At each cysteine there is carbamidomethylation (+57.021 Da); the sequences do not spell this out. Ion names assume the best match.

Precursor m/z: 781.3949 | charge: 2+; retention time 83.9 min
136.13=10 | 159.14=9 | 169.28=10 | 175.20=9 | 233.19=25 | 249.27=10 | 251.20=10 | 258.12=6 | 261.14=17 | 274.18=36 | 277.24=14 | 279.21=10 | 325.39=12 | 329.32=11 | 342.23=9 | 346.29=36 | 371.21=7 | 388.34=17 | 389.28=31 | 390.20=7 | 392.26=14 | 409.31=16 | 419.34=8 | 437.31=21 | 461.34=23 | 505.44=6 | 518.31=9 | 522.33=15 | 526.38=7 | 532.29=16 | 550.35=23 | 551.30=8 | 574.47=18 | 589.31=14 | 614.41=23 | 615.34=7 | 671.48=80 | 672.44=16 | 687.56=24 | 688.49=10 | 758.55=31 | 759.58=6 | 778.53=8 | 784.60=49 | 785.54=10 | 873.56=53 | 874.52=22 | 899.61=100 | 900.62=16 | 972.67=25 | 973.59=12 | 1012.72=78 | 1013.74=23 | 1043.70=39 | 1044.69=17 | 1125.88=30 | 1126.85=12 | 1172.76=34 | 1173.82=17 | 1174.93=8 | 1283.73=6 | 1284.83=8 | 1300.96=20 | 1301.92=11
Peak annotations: 175.20 = y1+, 388.34 = y4+, 614.41 = y6+, 671.48 = y7+, 784.60 = y8+, 899.61 = y9+, 1012.72 = y10+, 1125.88 = y11+, 159.14 = b2+, 274.18 = b3+, 437.31 = b4+, 550.35 = b5+, 778.53 = b7+, 371.21 = y4-NH3+, 419.34 = b4-H2O+, 532.29 = b5-H2O+, 873.56 = b8-H2O+, 409.31 = a4+, 522.33 = a5+, 136.13 = immonium Y, 551.30 = b5+ isotope, 615.34 = y6+ isotope, 672.44 = y7+ isotope, 785.54 = y8+ isotope, 874.52 = b8-H2O+ isotope, 900.62 = y9+ isotope, 1013.74 = y10+ isotope, 1126.85 = y11+ isotope
Interpretation: SADYLIDLGPEGGVR - 99%
Mods: none | Chemical formula: C68H108N18O24 | Precursor mass error: -2.0 ppm | Source protein: UvrABC system protein A (uvrA, Q46577) | Neutral mass: 1560.775 Da | Order not shown by the fragments: S1-A2, P10-E11, G12-V14

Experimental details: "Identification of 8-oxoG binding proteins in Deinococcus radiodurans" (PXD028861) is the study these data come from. Derived from Deinococcus radiodurans R1 = ATCC 13939 = DSM 20539. Sample conditions: strain: R1 (ATCC 13939); material: whole-cell lysate; genotype: wild type; treatment: 8-oxoG-modified RNA bait; medium: TGY; time: harvested at OD600 0.8; extract: RNA affinity pull-down eluate. Proteins were subjected to digestion with trypsin. The peptide ions were fragmented by HCD. Fragment m/z values are accurate only to about 0.5.